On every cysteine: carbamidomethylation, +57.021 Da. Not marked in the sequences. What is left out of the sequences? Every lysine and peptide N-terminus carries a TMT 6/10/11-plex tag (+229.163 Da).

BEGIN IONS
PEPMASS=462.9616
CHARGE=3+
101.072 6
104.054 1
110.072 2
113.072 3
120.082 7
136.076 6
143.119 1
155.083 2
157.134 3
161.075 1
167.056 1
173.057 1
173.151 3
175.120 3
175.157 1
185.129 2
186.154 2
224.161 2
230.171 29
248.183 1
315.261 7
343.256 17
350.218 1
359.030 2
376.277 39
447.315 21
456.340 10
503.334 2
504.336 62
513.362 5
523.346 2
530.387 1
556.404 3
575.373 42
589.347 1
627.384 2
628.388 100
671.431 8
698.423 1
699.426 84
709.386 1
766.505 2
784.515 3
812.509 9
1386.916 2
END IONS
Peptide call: IIGDAIAGAK
Confidence in the match: 99%
Mods: only the fixed ones
Calculated monoisotopic mass: 1385.8648 Da
Explained intensity: 88%
Bond coverage: 9 of 9
Protein's organism: Cupriavidus necator
Measured neutral mass: 1385.863 Da
Stretches of unproven order: none
Peak identities: 157.134 = internal-AI-CO, 173.057 = internal-GD, 185.129 = internal-AI, 224.161 = y(2)++, 230.171 = whole tag, 315.261 = a(1), 343.256 = b(1), 376.277 = y(1), 447.315 = y(2), 456.340 = b(2), 504.336 = y(3), 513.362 = b(3), 575.373 = y(4), 628.388 = b(4), 671.431 = y(5)-NH3, 699.426 = b(5), 784.515 = a(6), 812.509 = b(6)

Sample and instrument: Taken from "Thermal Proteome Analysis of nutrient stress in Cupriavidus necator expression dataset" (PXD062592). The sample is from Cupriavidus necator H16. Recorded for this sample: strain: H16; material: cells. Proteolysis: trypsin. Measurements were performed with Q Exactive as the instrument. Peaks come from MaxQuant's processed lists, in which most multiply charged fragments are given as 1+.